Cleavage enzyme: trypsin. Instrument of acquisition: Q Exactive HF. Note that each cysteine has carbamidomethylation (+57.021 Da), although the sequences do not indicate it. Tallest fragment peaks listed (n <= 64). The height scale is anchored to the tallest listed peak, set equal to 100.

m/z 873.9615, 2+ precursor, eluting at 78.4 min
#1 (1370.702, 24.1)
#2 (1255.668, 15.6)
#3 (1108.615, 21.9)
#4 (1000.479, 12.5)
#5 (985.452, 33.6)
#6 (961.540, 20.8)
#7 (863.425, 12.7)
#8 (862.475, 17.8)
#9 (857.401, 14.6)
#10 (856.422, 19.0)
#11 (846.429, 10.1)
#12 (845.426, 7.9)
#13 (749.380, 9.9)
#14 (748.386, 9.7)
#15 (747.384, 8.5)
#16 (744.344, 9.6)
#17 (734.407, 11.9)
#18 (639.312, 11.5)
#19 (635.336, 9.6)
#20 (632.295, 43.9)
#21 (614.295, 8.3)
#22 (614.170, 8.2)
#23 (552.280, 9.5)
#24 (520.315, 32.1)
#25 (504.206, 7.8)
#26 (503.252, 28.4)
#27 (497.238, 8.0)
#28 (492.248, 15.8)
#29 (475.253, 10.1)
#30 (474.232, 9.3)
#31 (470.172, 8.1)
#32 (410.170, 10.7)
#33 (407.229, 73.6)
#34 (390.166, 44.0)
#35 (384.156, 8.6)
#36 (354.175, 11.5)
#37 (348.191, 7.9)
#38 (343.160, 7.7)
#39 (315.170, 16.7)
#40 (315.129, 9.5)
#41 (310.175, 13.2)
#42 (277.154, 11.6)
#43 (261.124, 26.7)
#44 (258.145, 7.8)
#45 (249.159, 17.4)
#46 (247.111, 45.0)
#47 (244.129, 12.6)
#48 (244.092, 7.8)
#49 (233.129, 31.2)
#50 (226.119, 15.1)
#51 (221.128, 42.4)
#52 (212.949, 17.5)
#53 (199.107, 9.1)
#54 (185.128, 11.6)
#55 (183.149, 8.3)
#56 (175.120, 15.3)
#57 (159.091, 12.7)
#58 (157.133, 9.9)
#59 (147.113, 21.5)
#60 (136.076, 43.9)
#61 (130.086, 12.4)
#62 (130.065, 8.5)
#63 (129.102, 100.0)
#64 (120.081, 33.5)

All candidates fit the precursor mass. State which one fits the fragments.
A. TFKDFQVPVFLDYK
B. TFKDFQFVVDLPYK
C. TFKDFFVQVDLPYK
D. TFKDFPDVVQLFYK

Candidate C: TFKDFFVQVDLPYK. b and y ions matched in the spectrum: 7 for A, 12 for B, 14 for C and 7 for D.

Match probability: 99%
Marked peaks:
- y1, 147.113
- y2, 310.175
- y3, 407.229
- y4, 520.315
- y5, 635.336
- y6, 734.407
- y7, 862.475
- y8, 961.540
- y9, 1108.615
- y10, 1255.668
- y11, 1370.702
- b4, 492.248
- b5, 639.312
- b10^2+, 614.295
- y1-H2O, 129.102
- y1-NH3, 130.086
- y7-NH3, 845.426
- b4-H2O, 474.232
- a2, 221.128
- internal QVD, 343.160
- internal DFF, 410.170
- immonium F, 120.081
- immonium Y, 136.076